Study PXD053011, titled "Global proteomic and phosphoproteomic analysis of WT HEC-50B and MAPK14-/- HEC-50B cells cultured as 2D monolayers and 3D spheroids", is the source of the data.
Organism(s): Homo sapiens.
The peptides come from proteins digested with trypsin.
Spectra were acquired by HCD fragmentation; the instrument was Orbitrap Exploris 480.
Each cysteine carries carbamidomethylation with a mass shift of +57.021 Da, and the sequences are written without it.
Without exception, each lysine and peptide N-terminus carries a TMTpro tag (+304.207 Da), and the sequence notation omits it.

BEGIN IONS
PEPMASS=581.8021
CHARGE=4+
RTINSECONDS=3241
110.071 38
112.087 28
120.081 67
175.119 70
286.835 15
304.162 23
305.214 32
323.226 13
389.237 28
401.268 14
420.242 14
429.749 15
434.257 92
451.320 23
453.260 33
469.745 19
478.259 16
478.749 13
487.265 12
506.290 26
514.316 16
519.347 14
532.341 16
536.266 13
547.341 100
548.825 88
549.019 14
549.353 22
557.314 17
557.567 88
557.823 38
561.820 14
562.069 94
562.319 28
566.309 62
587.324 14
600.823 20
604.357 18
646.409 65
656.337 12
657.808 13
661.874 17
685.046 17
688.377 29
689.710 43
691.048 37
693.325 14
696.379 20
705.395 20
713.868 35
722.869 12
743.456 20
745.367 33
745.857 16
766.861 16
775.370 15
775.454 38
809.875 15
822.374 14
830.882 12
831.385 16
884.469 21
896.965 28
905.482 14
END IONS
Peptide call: ELVEFAQDDDRLREER [high, 99%]
Elemental formula: C92[13C]7H159N27[15N]2O35
Mass error: +2.8 ppm
Bonds covered: 8 of 15
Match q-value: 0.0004
Protein's organism: Homo sapiens
Residues the ladder does not order: F5-D9, R11-E14
Identified fragments:
175.119: y1
304.162: y2
429.749: y6^2
286.835: y6^3
487.265: y7^2
775.370: y12^2
434.257: b1
547.341: b2
646.409: b3
775.454: b4
478.259: y7-H2O^2
478.749: y7-NH3^2
536.266: y8-NH3^2
657.808: y10-NH3^2
693.325: y11-NH3^2
766.861: y12-NH3^2
830.882: y13-H2O^2
831.385: y13-NH3^2
519.347: a2
112.087: imm R-NH3
120.081: imm F
305.214: whole tag